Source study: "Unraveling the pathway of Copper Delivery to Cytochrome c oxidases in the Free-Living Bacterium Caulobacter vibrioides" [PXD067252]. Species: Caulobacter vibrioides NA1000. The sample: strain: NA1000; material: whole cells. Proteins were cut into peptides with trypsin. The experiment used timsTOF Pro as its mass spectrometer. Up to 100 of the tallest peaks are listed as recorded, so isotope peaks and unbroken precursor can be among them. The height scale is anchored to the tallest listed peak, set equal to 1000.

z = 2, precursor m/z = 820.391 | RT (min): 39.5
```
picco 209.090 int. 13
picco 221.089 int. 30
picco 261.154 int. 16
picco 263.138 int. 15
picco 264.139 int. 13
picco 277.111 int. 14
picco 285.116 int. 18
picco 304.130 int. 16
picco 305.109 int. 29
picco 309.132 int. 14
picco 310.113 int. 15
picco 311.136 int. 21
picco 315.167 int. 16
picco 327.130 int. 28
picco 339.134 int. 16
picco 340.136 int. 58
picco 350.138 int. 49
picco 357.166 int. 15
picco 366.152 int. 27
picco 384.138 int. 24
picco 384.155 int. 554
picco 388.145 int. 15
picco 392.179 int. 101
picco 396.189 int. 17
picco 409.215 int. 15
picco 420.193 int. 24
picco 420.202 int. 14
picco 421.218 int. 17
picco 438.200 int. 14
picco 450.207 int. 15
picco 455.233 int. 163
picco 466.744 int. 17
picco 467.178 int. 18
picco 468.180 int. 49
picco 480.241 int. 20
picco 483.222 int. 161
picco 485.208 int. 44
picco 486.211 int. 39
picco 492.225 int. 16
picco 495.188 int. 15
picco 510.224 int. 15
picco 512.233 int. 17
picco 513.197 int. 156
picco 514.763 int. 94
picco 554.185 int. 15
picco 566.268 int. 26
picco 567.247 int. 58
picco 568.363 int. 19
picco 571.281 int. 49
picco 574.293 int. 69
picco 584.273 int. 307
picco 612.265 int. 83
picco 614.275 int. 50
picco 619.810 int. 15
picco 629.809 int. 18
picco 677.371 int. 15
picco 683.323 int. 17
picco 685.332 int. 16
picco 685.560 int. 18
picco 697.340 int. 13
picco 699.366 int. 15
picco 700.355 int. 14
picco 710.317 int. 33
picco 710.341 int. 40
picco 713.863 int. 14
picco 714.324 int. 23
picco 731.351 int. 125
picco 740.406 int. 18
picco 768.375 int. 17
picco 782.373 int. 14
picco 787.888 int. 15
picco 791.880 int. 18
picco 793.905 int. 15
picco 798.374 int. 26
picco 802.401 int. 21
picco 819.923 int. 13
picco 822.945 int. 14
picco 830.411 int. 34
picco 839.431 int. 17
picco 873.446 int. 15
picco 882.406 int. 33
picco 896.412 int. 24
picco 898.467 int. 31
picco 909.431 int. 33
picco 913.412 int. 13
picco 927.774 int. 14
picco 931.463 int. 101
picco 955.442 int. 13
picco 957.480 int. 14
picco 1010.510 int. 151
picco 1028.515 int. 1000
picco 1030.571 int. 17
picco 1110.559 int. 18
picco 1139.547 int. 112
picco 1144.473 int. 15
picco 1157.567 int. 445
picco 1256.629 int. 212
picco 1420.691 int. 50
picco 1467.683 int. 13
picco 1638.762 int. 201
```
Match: GYYVEPTVFEGHNK
How sure: 99%
Lower-ranked matches: none
Modifications: none
Molecular formula: C76H106N18O23
Intensity explained: 68%
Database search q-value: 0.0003
From protein: Aldehyde dehydrogenase (CCNA_03695, A0A0H3CCV8)
Organism: Caulobacter vibrioides
Observed mass: 1638.767 Da
Cleavage: one end was not made by the enzyme
Fragment assignments: {"261.154": "y2", "455.233": "y4", "584.273": "y5", "731.351": "y6", "830.411": "y7", "931.463": "y8", "1028.515": "y9", "514.763": "y9++", "1157.567": "y10", "1256.629": "y11", "710.341": "y12++", "791.880": "y13++", "221.089": "b2", "384.155": "b3", "483.222": "b4", "612.265": "b5", "909.431": "b8", "438.200": "y4-NH3", "566.268": "y5-H2O", "567.247": "y5-NH3", "714.324": "y6-NH3", "1010.510": "y9-H2O", "1139.547": "y10-H2O", "619.810": "y11-H2O++", "366.152": "b3-H2O", "263.138": "YV internal", "309.132": "GHN internal", "392.179": "YVE internal"}